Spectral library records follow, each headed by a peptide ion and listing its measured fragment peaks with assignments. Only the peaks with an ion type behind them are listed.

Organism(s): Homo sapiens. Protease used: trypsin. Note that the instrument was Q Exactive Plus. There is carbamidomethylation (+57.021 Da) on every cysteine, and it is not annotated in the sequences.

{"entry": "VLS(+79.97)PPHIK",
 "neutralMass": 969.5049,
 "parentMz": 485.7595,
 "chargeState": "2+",
 "mz_values": [591.360, 330.694, 185.164, 660.380, 773.466, 387.236, 129.102, 494.308, 147.113, 282.181, 213.159, 397.254, 758.359, 251.149, 130.084, 380.156, 235.117, 296.184, 445.254, 436.769, 260.195, 281.089, 223.154, 348.200],
 "intensity_values": [100, 74, 72, 45, 32, 31, 27, 27, 23, 22, 21, 20, 16, 12, 10, 10, 9, 9, 9, 8, 8, 4, 3, 3],
 "assignment": ["y5+", "y6-H3PO4++", "a2+", "y6-H3PO4+", "y7-H3PO4+", "y7-H3PO4++", "y1-H2O+", "y4+", "y1+", "b3-H3PO4+", "b2+", "y3+", "y6+", "int HI", "y1-NH3+", "b3+", "int PH", "y5++", "int PPHI", "p-H3PO4++", "y2+", "int LS(+79.97)", "int HI-CO", "int PHI"]}
Conf.: 99%

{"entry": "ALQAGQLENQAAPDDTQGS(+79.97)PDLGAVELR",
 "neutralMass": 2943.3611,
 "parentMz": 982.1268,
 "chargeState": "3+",
 "mz_values": [969.536, 1095.576, 826.399, 644.372, 757.455, 288.202, 417.245, 328.113, 1193.556, 175.119, 557.218, 875.382, 516.316, 861.918, 213.086, 313.186, 1651.787, 429.159, 587.348, 1053.522, 1324.690, 569.302, 1223.625, 1038.552, 872.480, 548.292, 682.378, 157.133, 230.113, 384.224, 441.250, 402.161, 370.210, 385.181, 314.145],
 "intensity_values": [100, 80, 78, 65, 55, 31, 30, 27, 25, 23, 21, 21, 20, 18, 17, 17, 16, 15, 13, 12, 12, 12, 12, 11, 11, 10, 9, 8, 7, 7, 6, 5, 4, 3, 3],
 "assignment": ["y9+", "y11-H3PO4+", "y16-H3PO4++", "y6+", "y7+", "y2+", "y3+", "int PDD", "y11+", "y1+", "int PDDTQ", "y16++", "y4+", "y17-H3PO4++", "int PD", "b3+", "y16-H3PO4+", "int PDDT", "y5+", "b10+", "y13-H3PO4+", "b6+", "y12-H3PO4+", "y10-H3PO4+", "y8+", "y11-H3PO4++", "b7+", "a2+", "int TQ", "b4+", "b5+", "int DTQG", "int LQAG", "int QAGQ", "int NQA"]}
Conf.: 99%

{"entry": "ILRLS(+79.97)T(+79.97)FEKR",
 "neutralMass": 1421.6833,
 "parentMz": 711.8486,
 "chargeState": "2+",
 "mz_values": [662.861, 175.119, 303.213, 120.080, 579.325, 383.276, 199.180, 227.174],
 "intensity_values": [100, 92, 78, 32, 24, 20, 14, 13],
 "assignment": ["p-H3PO4++", "y1+", "y2+", "imm(F)", "y4+", "b3+", "a2+", "b2+"]}
Conf.: 99%

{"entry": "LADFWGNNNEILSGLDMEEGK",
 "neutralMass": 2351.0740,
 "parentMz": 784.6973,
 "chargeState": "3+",
 "mz_values": [965.422, 1078.510, 878.392, 300.154, 708.287, 120.081, 593.258, 129.102, 821.371, 1161.494, 333.176, 462.218, 204.134, 315.165, 157.133, 159.091, 185.128, 201.122, 247.072],
 "intensity_values": [100, 77, 46, 44, 44, 37, 36, 27, 18, 17, 14, 14, 13, 13, 11, 8, 8, 7, 7],
 "assignment": ["y9+", "y10+", "y8+", "b3+", "y6+", "imm(F)", "y5+", "y1-H2O+", "y7+", "b10+", "y3+", "y4+", "y2+", "y3-H2O+", "a2+", "imm(W)", "b2+", "int LS", "int DM"]}
Conf.: 99%

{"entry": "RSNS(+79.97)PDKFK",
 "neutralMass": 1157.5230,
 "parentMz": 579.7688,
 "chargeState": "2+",
 "mz_values": [530.779, 129.102, 457.726, 427.204, 639.283, 294.181, 767.378, 147.113, 737.255, 422.274, 120.081, 634.357, 276.170, 914.449, 570.760, 244.141, 358.181, 488.247],
 "intensity_values": [100, 31, 29, 24, 19, 13, 12, 9, 8, 8, 7, 7, 7, 6, 5, 4, 3, 3],
 "assignment": ["p-H3PO4++", "y1-H2O+", "b8-H3PO4++", "b4-H3PO4+", "b6-H3PO4+", "y2+", "b7-H3PO4+", "y1+", "b6+", "y3+", "imm(F)", "y5+", "y2-H2O+", "b8-H3PO4+", "p-H2O++", "b2+", "b3+", "int PDKF"]}
Conf.: 99%